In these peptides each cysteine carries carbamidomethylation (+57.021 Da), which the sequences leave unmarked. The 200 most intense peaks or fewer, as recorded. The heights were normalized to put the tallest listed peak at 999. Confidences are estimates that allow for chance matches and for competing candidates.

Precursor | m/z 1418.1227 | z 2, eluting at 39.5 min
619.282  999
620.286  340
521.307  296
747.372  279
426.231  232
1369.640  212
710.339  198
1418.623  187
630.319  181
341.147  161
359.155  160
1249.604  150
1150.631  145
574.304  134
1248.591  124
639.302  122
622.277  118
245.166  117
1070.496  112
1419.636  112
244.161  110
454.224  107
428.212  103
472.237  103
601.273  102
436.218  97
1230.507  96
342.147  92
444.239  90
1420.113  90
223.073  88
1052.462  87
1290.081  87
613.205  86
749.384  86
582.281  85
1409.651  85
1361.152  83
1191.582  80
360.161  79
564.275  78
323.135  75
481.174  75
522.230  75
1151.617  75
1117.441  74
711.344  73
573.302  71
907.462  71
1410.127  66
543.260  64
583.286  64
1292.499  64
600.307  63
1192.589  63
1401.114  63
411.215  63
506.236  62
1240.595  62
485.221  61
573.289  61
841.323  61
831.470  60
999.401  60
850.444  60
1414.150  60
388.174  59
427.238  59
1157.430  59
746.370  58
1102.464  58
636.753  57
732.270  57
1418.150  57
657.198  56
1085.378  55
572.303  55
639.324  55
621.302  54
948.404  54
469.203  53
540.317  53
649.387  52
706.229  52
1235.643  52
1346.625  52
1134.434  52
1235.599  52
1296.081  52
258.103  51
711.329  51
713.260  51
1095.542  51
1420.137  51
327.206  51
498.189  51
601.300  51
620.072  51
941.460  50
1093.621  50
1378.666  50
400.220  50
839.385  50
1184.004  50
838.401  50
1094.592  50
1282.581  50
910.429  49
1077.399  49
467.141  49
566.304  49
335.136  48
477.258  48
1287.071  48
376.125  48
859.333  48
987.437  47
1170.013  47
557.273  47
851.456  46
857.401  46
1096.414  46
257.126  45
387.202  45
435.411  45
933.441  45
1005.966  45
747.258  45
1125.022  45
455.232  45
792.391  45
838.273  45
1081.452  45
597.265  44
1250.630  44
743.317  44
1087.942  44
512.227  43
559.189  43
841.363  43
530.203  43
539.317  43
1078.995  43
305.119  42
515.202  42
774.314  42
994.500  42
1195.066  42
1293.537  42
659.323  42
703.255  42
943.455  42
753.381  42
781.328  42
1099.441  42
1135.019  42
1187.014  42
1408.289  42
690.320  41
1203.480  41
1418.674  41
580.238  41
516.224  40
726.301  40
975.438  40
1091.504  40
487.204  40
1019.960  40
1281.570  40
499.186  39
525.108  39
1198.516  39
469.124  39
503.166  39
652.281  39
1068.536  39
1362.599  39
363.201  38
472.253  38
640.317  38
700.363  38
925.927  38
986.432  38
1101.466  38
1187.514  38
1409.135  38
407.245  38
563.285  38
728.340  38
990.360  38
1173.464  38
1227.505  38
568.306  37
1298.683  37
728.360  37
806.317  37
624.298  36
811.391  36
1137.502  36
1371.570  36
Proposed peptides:
1. EQTLQGAEEDEDLEGPPSYKPPT[Phospho]PK 99%
Modifications: phosphorylation on T23; Calculated monoisotopic mass: 2834.2535 Da; Protein: Nectin-2 (NECTIN2, Q92692); Position in protein: 388-412; Order taken from the database: E1-Q2, G6-A7, D12-E14, P16-S18, P22-T23, P24-K25
Assigned peaks:
244.161: y2
258.103: b2
327.206: y3-H3PO4
341.147: b3-H2O
359.155: b3
360.161: b3 13C
376.125: internal PPT[Phospho]
400.220: internal TLQG
454.224: b4-H2O
472.237: b4
487.204: internal EDLE
521.307: y5-H3PO4
522.230: y4
572.303: a5
573.302: internal PPSYK
582.281: b5-H2O
583.286: b5-H2O 13C
600.307: b5
601.273: y5-H2O
619.282: y5
620.286: y5 13C
639.302: b6-H2O
649.387: y6-H3PO4
700.363: a7
710.339: b7-H2O
711.329: b7-NH3
711.344: b7-H2O 13C
728.360: b7
747.372: y6
839.385: b8-H2O
857.401: b8
910.429: y7
986.432: b9
987.437: b9 13C
1081.452: y19-NH3 2+
1093.621: y10-H3PO4
1101.466: b10
1150.631: y11-H3PO4
1191.582: y10
1192.589: y10 13C
1230.507: b11
1240.595: y23-H3PO4 2+
1248.591: y11
1249.604: y11 13C
1296.081: b24-H3PO4 2+
1409.135: prec-H2O 2+

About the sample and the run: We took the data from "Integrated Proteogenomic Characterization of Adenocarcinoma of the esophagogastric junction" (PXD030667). The sample was prepared from Homo sapiens. Cleaved with trypsin. Acquisition instrument: autoflex.